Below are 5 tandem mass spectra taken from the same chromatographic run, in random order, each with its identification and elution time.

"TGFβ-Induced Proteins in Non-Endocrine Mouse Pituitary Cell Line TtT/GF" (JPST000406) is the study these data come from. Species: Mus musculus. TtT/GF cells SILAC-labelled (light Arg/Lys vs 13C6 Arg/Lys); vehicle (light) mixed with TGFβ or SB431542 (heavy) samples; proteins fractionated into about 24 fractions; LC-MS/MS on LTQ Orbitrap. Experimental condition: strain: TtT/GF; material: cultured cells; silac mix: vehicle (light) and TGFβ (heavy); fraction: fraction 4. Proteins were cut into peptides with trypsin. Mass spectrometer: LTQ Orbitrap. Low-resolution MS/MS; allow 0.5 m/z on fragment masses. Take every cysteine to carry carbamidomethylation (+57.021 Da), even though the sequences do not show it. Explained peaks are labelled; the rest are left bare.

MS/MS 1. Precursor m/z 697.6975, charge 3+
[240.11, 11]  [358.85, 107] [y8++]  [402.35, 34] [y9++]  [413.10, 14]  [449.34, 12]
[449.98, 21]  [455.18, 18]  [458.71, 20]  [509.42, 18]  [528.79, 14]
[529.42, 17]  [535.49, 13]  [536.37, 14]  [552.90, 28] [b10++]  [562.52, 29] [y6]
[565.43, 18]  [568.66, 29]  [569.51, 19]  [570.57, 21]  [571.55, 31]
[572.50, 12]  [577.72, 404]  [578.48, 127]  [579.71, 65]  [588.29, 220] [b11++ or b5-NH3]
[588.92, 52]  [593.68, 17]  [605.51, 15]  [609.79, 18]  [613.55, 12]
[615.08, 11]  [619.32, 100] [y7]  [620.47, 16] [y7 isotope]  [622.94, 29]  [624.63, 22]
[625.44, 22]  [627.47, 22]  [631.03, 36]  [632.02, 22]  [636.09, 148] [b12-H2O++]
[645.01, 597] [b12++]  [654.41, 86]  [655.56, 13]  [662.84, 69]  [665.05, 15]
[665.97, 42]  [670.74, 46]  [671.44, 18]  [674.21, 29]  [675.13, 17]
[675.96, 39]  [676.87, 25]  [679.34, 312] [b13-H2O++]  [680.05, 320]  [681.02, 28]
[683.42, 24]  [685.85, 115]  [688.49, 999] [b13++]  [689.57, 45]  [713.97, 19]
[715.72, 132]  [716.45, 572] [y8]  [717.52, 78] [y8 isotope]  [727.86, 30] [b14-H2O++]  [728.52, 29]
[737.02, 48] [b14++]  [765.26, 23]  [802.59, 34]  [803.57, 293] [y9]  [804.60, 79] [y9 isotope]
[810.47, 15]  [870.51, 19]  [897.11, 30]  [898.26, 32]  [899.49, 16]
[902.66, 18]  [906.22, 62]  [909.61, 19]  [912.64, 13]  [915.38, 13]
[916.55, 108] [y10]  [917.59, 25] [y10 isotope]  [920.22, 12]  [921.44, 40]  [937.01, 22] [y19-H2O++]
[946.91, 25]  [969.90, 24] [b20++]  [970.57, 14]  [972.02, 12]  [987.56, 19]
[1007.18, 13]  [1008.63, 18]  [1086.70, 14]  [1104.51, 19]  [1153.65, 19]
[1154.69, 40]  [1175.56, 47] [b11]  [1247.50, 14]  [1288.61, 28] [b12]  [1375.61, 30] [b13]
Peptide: AENQR(+6.02)PAEDSALSPGPLAGAK(+6.02) 0.99
RT (min): 37.5

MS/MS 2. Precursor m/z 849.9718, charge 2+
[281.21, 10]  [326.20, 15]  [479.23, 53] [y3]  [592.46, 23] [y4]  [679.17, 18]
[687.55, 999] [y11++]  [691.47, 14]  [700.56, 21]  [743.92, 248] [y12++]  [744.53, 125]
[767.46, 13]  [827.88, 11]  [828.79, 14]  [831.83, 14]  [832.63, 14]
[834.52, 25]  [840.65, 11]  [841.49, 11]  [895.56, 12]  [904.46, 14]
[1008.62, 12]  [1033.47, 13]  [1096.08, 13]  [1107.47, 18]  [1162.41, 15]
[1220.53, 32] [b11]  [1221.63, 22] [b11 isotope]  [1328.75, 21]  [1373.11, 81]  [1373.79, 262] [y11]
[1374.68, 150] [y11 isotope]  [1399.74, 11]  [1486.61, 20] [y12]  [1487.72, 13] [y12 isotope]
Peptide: IVIPNEENVVIYYK(+6.02) 0.99
RT (min): 69.6

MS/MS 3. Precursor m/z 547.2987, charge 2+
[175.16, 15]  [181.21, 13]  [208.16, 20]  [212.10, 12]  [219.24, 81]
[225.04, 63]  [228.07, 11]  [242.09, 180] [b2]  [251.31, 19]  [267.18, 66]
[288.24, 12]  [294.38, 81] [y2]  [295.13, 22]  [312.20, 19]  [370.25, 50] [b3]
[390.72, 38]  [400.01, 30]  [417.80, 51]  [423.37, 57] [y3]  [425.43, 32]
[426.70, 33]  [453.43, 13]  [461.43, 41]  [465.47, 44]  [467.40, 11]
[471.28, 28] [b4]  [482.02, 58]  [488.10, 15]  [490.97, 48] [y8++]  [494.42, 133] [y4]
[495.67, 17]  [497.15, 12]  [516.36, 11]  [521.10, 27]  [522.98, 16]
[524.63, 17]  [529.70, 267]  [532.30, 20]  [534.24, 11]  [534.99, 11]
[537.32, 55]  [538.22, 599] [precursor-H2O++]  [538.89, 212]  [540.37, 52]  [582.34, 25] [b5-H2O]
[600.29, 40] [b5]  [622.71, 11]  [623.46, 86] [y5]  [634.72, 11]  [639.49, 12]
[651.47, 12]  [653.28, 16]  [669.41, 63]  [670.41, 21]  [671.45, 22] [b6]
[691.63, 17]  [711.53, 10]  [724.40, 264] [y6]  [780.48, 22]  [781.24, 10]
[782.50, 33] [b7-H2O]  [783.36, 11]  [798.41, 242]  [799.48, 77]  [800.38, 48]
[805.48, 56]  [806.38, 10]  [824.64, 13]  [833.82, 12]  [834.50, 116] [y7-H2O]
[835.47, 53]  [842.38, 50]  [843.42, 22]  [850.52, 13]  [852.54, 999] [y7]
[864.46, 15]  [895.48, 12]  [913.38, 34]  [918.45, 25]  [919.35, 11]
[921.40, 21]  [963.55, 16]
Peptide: LQQTEAELR(+6.02) 0.99
RT (min): 27.4

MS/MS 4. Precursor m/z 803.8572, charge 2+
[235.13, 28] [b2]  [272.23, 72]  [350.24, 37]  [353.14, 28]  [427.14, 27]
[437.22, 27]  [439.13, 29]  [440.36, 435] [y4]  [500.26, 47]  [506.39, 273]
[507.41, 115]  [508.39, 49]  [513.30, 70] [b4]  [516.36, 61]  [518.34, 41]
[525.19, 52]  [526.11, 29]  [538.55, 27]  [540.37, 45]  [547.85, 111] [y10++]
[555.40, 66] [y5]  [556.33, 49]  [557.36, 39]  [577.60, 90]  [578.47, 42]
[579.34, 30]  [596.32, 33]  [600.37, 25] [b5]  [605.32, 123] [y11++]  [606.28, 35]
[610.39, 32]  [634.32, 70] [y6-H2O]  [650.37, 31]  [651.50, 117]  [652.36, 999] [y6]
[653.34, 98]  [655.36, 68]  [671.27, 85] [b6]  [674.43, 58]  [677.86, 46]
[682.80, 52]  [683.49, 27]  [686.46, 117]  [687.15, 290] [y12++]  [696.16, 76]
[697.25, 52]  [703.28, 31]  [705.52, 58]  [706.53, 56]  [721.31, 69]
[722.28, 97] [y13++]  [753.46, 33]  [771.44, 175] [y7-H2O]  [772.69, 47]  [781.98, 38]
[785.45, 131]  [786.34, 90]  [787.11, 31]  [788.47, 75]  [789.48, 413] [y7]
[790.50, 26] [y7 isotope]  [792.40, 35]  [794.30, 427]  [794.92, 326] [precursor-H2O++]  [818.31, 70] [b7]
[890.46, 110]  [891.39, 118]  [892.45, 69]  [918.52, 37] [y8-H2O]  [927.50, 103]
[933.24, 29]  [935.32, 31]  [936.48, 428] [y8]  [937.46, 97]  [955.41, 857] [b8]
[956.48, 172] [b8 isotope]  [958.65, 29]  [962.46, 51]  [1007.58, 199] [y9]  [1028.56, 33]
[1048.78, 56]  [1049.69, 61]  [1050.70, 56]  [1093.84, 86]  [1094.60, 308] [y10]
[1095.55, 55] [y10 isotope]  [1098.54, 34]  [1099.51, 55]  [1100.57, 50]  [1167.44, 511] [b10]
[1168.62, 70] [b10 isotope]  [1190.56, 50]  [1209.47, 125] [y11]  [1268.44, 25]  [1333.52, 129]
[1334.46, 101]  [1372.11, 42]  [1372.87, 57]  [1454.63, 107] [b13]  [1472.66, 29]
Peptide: YAYDSAFHPDTGEK(+6.02) 0.99
RT (min): 37.6

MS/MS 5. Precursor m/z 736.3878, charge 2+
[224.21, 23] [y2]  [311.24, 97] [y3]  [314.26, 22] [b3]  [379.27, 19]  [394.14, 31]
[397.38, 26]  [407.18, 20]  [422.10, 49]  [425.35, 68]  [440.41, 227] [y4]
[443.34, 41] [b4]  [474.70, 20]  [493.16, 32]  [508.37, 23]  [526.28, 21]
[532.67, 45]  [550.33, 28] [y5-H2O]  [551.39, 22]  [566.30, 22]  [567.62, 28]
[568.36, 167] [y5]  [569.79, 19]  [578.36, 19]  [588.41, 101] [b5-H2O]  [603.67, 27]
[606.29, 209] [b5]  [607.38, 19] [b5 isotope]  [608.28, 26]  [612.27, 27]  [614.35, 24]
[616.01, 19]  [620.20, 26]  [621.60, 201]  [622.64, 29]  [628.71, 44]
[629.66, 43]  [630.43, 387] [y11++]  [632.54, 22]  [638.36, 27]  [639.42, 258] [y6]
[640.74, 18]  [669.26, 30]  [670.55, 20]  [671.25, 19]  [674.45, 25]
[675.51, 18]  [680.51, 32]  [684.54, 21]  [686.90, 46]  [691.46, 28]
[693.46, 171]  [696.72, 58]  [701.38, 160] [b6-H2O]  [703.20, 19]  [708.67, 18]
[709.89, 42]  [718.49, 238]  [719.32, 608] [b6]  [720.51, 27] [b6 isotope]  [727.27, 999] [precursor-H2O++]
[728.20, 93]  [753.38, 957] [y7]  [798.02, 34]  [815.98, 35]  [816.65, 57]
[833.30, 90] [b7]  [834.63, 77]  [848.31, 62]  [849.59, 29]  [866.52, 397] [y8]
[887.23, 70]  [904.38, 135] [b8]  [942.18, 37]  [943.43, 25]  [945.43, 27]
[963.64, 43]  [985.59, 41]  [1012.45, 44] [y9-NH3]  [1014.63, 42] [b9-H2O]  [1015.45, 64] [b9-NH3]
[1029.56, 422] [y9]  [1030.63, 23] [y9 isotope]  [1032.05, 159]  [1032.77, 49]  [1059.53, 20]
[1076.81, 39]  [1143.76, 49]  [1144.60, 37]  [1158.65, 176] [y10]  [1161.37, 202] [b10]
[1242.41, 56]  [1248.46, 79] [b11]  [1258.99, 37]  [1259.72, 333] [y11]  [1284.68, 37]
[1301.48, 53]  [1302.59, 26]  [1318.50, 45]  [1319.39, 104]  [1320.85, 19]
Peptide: VITEYLNAQESAK(+6.02) 0.99
RT (min): 44.7